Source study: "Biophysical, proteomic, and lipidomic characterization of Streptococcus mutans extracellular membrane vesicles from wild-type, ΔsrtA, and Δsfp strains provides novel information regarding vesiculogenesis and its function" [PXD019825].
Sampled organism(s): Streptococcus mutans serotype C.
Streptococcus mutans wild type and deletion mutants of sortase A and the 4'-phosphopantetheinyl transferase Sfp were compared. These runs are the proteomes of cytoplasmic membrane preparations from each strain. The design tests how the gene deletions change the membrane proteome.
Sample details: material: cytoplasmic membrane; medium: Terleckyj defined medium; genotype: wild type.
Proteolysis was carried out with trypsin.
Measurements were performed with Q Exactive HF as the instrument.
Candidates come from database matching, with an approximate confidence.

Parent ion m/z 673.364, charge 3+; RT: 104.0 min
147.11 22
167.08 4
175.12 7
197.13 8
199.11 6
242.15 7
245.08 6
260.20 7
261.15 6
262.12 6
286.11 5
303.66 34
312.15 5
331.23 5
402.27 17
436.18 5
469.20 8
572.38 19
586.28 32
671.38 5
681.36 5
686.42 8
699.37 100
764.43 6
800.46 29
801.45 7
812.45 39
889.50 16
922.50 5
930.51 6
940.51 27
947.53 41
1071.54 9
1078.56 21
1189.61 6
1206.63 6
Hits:
1. KGSSPELIQMFNNGLAALK: firm
Molecular formula: C89H148N24O27S | Matched intensity: 77% | From protein: ABC transporter substrate-binding protein/permease (IGS65_004085, A0AAX1K5A2) | Protein positions: 461-479 | Species: Streptococcus mutans
Assigned peaks: {"y1+": 147.11, "y2+": 260.20, "y3+": 331.23, "y4+": 402.27, "y6+": 572.38, "y7+": 686.42, "y8+": 800.46, "y9+": 947.53, "y10+": 1078.56, "y11+": 1206.63, "b6+": 586.28, "b7+": 699.37, "b8+": 812.45, "b9+": 940.51, "b10+": 1071.54, "y9-NH3+": 930.51, "y11-NH3+": 1189.61, "b7-H2O+": 681.36, "b9-H2O+": 922.50, "internal-IQ": 242.15, "internal-FN": 262.12, "internal-NNG": 286.11}